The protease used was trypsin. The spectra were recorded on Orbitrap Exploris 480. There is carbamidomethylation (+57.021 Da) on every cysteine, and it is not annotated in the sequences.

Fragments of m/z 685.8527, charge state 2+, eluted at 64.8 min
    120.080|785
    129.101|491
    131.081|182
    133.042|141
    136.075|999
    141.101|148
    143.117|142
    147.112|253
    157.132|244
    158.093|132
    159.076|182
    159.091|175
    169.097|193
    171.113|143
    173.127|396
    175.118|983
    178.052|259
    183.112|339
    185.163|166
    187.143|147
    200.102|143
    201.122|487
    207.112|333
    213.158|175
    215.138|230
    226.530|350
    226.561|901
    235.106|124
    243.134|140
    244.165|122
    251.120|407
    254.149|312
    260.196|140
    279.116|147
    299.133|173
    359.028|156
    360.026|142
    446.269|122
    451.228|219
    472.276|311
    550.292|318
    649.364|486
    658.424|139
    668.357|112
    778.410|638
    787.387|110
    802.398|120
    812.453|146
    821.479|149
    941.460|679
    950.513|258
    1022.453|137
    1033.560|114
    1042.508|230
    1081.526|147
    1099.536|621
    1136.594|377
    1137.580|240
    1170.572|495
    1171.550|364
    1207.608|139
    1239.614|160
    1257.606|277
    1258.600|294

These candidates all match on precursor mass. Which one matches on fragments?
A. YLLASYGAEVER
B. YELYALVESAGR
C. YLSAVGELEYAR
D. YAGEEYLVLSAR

It's D: YAGEEYLVLSAR. Series b and y, matched ions: 2 for A, 2 for B, 2 for C and 8 for D.

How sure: very high, 99%
Annotated peaks: immonium Y = 136.075 | y1-NH3 = 158.093 | y1 = 175.118 | a2 = 207.112 | b2 = 235.106 | y4 = 446.269 | y6 = 658.424 | y7 = 821.479 | y8 = 950.513 | y10 = 1136.594 | y11 = 1207.608